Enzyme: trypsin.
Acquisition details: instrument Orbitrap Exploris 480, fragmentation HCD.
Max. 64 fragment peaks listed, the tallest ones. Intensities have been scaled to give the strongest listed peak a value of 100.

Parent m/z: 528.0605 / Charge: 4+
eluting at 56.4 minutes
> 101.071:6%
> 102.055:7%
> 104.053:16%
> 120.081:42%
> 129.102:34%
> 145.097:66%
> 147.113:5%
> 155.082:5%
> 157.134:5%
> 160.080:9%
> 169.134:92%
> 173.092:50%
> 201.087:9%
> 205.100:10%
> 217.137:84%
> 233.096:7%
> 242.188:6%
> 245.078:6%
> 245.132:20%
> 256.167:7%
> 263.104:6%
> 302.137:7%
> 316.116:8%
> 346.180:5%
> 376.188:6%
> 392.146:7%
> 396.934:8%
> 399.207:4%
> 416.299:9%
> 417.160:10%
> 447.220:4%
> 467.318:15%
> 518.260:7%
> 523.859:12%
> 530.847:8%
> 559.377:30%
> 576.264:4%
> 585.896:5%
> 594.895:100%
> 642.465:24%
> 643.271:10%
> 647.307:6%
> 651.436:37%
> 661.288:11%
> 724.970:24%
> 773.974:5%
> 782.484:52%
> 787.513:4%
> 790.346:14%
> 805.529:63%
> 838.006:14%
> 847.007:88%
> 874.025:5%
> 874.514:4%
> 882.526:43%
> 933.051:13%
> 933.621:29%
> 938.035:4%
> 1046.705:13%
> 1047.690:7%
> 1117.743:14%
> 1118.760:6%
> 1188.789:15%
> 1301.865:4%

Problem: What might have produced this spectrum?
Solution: LMTAEDFLAALKYLLRLK
Match confidence: very strong, 99%

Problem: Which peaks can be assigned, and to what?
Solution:
594.895	y10^2+
847.007	y14^2+
217.137	a2
145.097	internal TA-CO
805.529	y6
782.484	y13^2+
173.092	internal TA
882.526	y15^2+
120.081	immonium F
651.436	y11^2+
129.102	y1-H2O
559.377	y9^2+
933.621	y7
724.970	y12^2+
642.465	y5
245.132	b2
104.053	immonium M
1188.789	y10
467.318	y7^2+
790.346	b7-H2O
838.006	y14-H2O^2+
1117.743	y9
1046.705	y8
933.051	y16^2+
523.859	y8^2+
661.288	b6
205.100	internal MT-CO
643.271	b6-H2O
417.160	internal TAED
201.087	internal AE
416.299	y3
316.116	internal AED
396.934	y10^3+
392.146	internal EDF
102.055	immonium E
256.167	internal LAA
302.137	internal TAE
233.096	internal MT
263.104	internal DF
242.188	y2-H2O
376.188	internal DFL
245.078	internal ED
773.974	y13-NH3^2+
346.180	b3
147.113	y1
155.082	internal TA-H2O
1301.865	y11
399.207	b4-H2O